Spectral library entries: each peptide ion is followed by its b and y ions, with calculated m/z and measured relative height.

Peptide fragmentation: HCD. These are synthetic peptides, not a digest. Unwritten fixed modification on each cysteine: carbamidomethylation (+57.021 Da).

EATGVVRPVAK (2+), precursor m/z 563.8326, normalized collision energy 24
BEGIN PEAKS
    147.113 | 250 [y1]
    201.087 | 270 [b2]
    218.150 | 190 [y2]
    302.135 | 120 [b3]
    359.156 | 90 [b4]
    384.758 | 20 [y7++]
    413.269 | 130 [y8++]
    414.271 | 200 [y4]
    458.225 | 160 [b5]
    463.793 | 1000 [y9++]
    490.780 | 30 [b10++]
    499.311 | 400 [y10++]
    557.293 | 70 [b6]
    570.372 | 240 [y5]
    669.441 | 610 [y6]
    713.394 | 160 [b7]
    768.509 | 140 [y7]
    825.531 | 480 [y8]
    909.515 | 160 [b9]
    926.578 | 430 [y9]
    980.552 | 320 [b10]
    997.615 | 30 [y10]
END PEAKS

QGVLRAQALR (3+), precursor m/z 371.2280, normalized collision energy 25
BEGIN PEAKS
    175.119 | 86 [y1]
    288.203 | 57 [y2]
    313.193 | 57 [b6++]
    357.722 | 857 [y6++]
    359.240 | 257 [y3]
    414.264 | 1000 [y7++]
    463.798 | 314 [y8++]
    469.283 | 57 [b9++]
    487.299 | 57 [y4]
    492.309 | 428 [y9++]
    558.336 | 114 [y5]
    625.378 | 57 [b6]
END PEAKS

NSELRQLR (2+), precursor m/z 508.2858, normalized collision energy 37
BEGIN PEAKS
    175.119 | 1000 [y1]
    202.082 | 340 [b2]
    286.685 | 40 [y4++]
    288.203 | 150 [y2]
    331.125 | 160 [b3]
    343.227 | 910 [y5++]
    364.688 | 30 [b6++]
    407.748 | 60 [y6++]
    416.262 | 350 [y3]
    451.264 | 140 [y7++]
    600.310 | 180 [b5]
    685.447 | 20 [y5]
    728.369 | 200 [b6]
    841.453 | 250 [b7]
END PEAKS

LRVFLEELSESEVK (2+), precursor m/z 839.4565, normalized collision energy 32
BEGIN PEAKS
    147.113 | 500 [y1]
    246.181 | 600 [y2]
    270.192 | 90 [b2]
    369.261 | 30 [b3]
    375.224 | 60 [y3]
    444.253 | 110 [b7++]
    462.256 | 240 [y4]
    500.795 | 50 [b8++]
    516.329 | 50 [b4]
    544.311 | 60 [b9++]
    591.298 | 70 [y5]
    608.832 | 30 [b10++]
    629.413 | 100 [b5]
    652.348 | 60 [b11++]
    678.330 | 120 [y6]
    716.870 | 30 [b12++]
    758.456 | 200 [b6]
    782.914 | 20 [y13++]
    791.415 | 80 [y7]
    887.499 | 460 [b7]
    920.457 | 80 [y8]
    1000.583 | 350 [b8]
    1049.500 | 80 [y9]
    1087.615 | 170 [b9]
    1162.584 | 70 [y10]
    1216.657 | 360 [b10]
    1303.689 | 200 [b11]
    1309.652 | 70 [y11]
    1408.721 | 70 [y12]
    1432.732 | 1000 [b12]
    1531.800 | 260 [b13]
END PEAKS

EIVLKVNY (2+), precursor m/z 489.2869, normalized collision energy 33
BEGIN PEAKS
    182.081 | 460 [y1]
    243.134 | 390 [b2]
    296.124 | 230 [y2]
    368.224 | 80 [y6++]
    395.193 | 160 [y3]
    523.287 | 950 [y4]
    636.372 | 1000 [y5]
    682.450 | 30 [b6]
    735.440 | 650 [y6]
    796.493 | 20 [b7]
    848.524 | 10 [y7]
END PEAKS

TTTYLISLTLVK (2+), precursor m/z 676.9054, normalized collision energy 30
BEGIN PEAKS
    147.113 | 120 [y1]
    203.103 | 290 [b2]
    246.181 | 110 [y2]
    304.150 | 70 [b3]
    359.265 | 80 [y3]
    460.313 | 150 [y4]
    467.214 | 60 [b4]
    525.334 | 10 [y9++]
    573.397 | 100 [y5]
    580.298 | 60 [b5]
    660.429 | 700 [y6]
    773.513 | 1000 [y7]
    886.597 | 820 [y8]
    1049.661 | 530 [y9]
    1150.708 | 570 [y10]
END PEAKS

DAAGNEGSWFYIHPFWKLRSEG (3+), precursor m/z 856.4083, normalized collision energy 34
BEGIN PEAKS
    187.071 | 1000 [b2]
    258.108 | 250 [b3]
    315.130 | 120 [b4]
    429.173 | 50 [b5]
    448.215 | 100 [y4]
    511.775 | 10 [y8++]
    558.215 | 80 [b6]
    560.301 | 220 [y9++]
    561.299 | 160 [y5]
    628.830 | 230 [y10++]
    685.372 | 60 [y11++]
    689.394 | 120 [y6]
    766.904 | 180 [y12++]
    840.438 | 240 [y13++]
    875.473 | 120 [y7]
    933.478 | 160 [y14++]
    976.994 | 90 [y15++]
    1005.505 | 350 [y16++]
    1022.542 | 80 [y8]
    1070.026 | 110 [y17++]
    1119.595 | 960 [y9]
    1127.047 | 60 [y18++]
    1138.555 | 10 [b19++]
    1155.558 | 160 [y19++]
    1191.077 | 50 [y20++]
    1256.653 | 310 [y10]
    1369.738 | 60 [y11]
END PEAKS

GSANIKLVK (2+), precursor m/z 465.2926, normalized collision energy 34
BEGIN PEAKS
    145.061 | 320 [b2]
    147.113 | 1000 [y1]
    246.181 | 240 [y2]
    330.141 | 130 [b4]
    357.747 | 160 [y6++]
    359.265 | 190 [y3]
    393.266 | 280 [y7++]
    436.782 | 80 [y8++]
    443.225 | 200 [b5]
    487.360 | 440 [y4]
    571.320 | 70 [b6]
    600.444 | 310 [y5]
    684.404 | 290 [b7]
    714.487 | 430 [y6]
    783.472 | 120 [b8]
    785.524 | 250 [y7]
END PEAKS

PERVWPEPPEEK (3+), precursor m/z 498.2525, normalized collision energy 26
BEGIN PEAKS
    147.113 | 40 [y1]
    227.103 | 150 [b2]
    276.155 | 110 [y2]
    300.155 | 300 [y5++]
    334.679 | 300 [b5++]
    383.204 | 290 [b3]
    413.203 | 260 [y7++]
    447.727 | 600 [b7++]
    482.272 | 70 [b4]
    496.253 | 70 [b8++]
    502.251 | 150 [y4]
    506.243 | 10 [y8++]
    544.780 | 10 [b9++]
    599.304 | 1000 [y5]
    609.301 | 80 [b10++]
    633.828 | 30 [y10++]
    668.352 | 450 [b5]
    673.822 | 20 [b11++]
    698.349 | 100 [y11++]
    728.346 | 60 [y6]
    765.404 | 10 [b6]
    825.399 | 210 [y7]
    894.447 | 250 [b7]
END PEAKS

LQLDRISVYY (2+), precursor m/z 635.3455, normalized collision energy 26
BEGIN PEAKS
    182.081 | 290 [y1]
    242.150 | 320 [b2]
    345.145 | 700 [y2]
    355.234 | 30 [b3]
    413.743 | 60 [b7++]
    444.213 | 30 [y3]
    463.277 | 120 [b8++]
    544.809 | 110 [b9++]
    578.803 | 30 [y9++]
    626.362 | 50 [b5]
    739.446 | 70 [b6]
    826.478 | 120 [b7]
    915.457 | 110 [y7]
    925.547 | 1000 [b8]
    1028.541 | 520 [y8]
    1088.610 | 330 [b9]
    1156.600 | 30 [y9]
END PEAKS

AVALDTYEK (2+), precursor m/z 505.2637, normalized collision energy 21
BEGIN PEAKS
    147.113 | 10 [y1]
    171.113 | 540 [b2]
    242.150 | 160 [b3]
    355.234 | 30 [b4]
    420.211 | 80 [y7++]
    469.745 | 50 [y8++]
    540.266 | 30 [y4]
    655.293 | 160 [y5]
    768.377 | 190 [y6]
    839.415 | 1000 [y7]
    938.483 | 10 [y8]
END PEAKS

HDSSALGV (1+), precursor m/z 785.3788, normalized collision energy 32
BEGIN PEAKS
    253.093 | 1000 [b2]
    288.192 | 80 [y3]
    340.125 | 310 [b3]
    427.157 | 290 [b4]
    498.194 | 890 [b5]
    611.278 | 910 [b6]
    668.300 | 320 [b7]
END PEAKS

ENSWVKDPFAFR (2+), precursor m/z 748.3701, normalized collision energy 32
BEGIN PEAKS
    175.119 | 90 [y1]
    244.093 | 80 [b2]
    322.187 | 30 [y2]
    331.125 | 130 [b3]
    393.224 | 20 [y3]
    440.737 | 20 [y7++]
    490.272 | 10 [y8++]
    517.204 | 30 [b4]
    583.311 | 40 [y9++]
    626.827 | 50 [y10++]
    637.346 | 1000 [y5]
    683.849 | 40 [y11++]
    752.373 | 190 [y6]
    859.394 | 80 [b7]
    880.468 | 320 [y7]
    979.536 | 200 [y8]
    1165.615 | 50 [y9]
    1252.647 | 40 [y10]
END PEAKS

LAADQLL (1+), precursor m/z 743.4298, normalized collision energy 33
BEGIN PEAKS
    132.102 | 264 [y1]
    185.128 | 833 [b2]
    245.186 | 153 [y2]
    256.166 | 417 [b3]
    371.193 | 708 [b4]
    373.245 | 83 [y3]
    499.251 | 1000 [b5]
    612.335 | 375 [b6]
END PEAKS